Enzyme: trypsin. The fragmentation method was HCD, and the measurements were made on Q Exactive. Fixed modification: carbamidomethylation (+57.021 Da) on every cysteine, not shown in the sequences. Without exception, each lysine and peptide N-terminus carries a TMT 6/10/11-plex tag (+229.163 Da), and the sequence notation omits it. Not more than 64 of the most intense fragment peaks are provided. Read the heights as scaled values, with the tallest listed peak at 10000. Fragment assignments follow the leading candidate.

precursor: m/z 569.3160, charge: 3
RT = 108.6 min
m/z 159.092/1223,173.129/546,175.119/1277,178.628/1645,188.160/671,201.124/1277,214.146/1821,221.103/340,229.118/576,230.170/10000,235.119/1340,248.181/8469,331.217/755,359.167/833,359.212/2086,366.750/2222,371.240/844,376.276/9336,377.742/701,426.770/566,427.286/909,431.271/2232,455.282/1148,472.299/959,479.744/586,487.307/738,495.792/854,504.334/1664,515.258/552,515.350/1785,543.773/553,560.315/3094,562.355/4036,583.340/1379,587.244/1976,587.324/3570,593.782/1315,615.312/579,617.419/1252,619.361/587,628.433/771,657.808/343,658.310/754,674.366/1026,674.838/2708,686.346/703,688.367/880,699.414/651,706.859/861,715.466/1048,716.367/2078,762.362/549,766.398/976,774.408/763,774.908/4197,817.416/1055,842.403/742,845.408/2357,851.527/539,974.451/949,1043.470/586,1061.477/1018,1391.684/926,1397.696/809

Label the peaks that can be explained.
376.28 = y1 +K; 366.75 = y4^2 +SIR; 431.27 = y5^2 +E; 495.79 = y6^2 +E; 560.32 = y7^2 +E; 674.37 = y9^2 +LD; 359.21 = b1 +E; 472.30 = b2 +L; 587.32 = b3 +D; 716.37 = b4 +E; 845.41 = b5 +E; 974.45 = b6 +E; 1061.48 = b7 +S; 515.35 = y2-17; 628.43 = y3-17; 715.47 = y4-17; 1043.47 = b7-18; 331.22 = a1; 688.37 = a4; 817.42 = a5; 230.17 = tag ion

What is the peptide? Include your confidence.
ELDEEESIRK (high)

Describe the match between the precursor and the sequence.
Calculated m/z 569.3173 implies an error of -2.2 ppm.

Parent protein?
KIF-binding protein (KIFBP, Q96EK5), residues 351 to 360.

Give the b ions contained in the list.
b1, b2, b3, b4, b5, b6 and b7.